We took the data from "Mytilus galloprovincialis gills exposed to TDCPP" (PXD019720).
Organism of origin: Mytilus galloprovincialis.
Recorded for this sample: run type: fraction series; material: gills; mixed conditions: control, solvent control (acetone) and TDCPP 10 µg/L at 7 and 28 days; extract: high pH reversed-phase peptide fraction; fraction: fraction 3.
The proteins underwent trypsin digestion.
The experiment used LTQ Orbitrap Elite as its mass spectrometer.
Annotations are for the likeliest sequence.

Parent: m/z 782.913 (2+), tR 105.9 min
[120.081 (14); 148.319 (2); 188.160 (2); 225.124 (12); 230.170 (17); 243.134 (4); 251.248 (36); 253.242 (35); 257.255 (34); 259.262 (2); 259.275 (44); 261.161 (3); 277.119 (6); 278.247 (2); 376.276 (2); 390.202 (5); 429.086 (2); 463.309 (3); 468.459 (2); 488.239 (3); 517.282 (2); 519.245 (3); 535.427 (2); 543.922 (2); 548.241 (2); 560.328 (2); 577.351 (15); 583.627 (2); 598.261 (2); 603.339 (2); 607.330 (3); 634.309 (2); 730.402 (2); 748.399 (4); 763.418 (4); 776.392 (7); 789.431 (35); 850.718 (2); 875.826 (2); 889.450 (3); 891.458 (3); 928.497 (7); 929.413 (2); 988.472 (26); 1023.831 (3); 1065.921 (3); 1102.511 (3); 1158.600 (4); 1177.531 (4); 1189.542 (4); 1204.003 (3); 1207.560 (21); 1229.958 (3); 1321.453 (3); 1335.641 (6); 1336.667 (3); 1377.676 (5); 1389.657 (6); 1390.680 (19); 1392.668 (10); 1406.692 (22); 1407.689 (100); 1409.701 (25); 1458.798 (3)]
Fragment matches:
376.276 → y1
463.309 → y2
577.351 → y3
789.431 → y5
243.134 → b2
390.202 → b3
519.245 → b4
776.392 → b6
988.472 → b8
1102.511 → b9
1189.542 → b10
560.328 → y3-NH3
928.497 → y6-NH3
1158.600 → y8-NH3
225.124 → b2-H2O
748.399 → a6
120.081 → imm(F)
230.170 → cleaved tag
Best match: (+42.01)-SLFETRPDNSK(+229.16) - very high
Modifications: acetylation on the N-terminus and a TMT 6/10/11-plex tag on K11
Elemental formula: C65[13C]4H110N17[15N]O23
Monoisotopic mass: 1563.8096 Da
Bonds covered: 7 of 10
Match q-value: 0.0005
From protein: Uncharacterized protein (MGAL_10B018108, A0A8B6ES13)
Location: 2-12
Stretches of unproven order: S1-L2, T5-R6, P7-D8